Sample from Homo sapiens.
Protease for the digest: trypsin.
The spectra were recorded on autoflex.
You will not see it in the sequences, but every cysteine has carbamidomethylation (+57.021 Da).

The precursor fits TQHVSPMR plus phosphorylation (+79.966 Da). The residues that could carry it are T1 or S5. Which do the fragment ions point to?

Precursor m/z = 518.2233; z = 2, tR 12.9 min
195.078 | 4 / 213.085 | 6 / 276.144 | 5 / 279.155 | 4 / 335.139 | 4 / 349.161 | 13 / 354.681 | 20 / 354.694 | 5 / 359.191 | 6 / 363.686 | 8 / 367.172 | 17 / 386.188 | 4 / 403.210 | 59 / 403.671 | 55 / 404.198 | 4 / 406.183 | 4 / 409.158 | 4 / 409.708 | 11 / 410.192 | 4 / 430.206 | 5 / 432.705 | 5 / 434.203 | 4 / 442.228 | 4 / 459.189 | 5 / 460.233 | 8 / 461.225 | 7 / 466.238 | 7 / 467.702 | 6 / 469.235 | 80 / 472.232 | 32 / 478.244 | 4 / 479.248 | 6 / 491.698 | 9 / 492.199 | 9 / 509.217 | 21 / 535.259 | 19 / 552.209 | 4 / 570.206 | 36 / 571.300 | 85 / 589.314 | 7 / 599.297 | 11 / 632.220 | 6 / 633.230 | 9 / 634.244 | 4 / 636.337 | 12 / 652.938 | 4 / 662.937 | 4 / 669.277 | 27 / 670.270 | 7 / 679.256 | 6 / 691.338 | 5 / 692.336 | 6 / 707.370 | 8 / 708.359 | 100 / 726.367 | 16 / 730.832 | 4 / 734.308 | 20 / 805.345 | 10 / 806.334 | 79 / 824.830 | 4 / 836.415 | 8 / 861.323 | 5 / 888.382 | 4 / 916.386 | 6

site: S5 | peptide: TQHVS[Phospho]PMR. For y6++ at 403.671, y4 at 570.206 and y6 at 806.334, S5 gives a match and placement on T1 gives none.

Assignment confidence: 0.99
Assigned peaks:
213.085 b2-NH3
335.139 y5++
349.161 b3-H2O
354.681 y6-H3PO4++
367.172 b3
386.188 y3-NH3
403.210 y3
403.671 y6++
459.189 y7-NH3++
466.238 b4
467.702 y7++
469.235 prec-H3PO4++
472.232 y4-H3PO4
509.217 prec-H2O++
535.259 b5-H3PO4
570.206 y4
571.300 y5-H3PO4
633.230 b5
669.277 y5
708.359 y6-H3PO4
806.334 y6
836.415 y7-H3PO4
861.323 b7
916.386 y7-H2O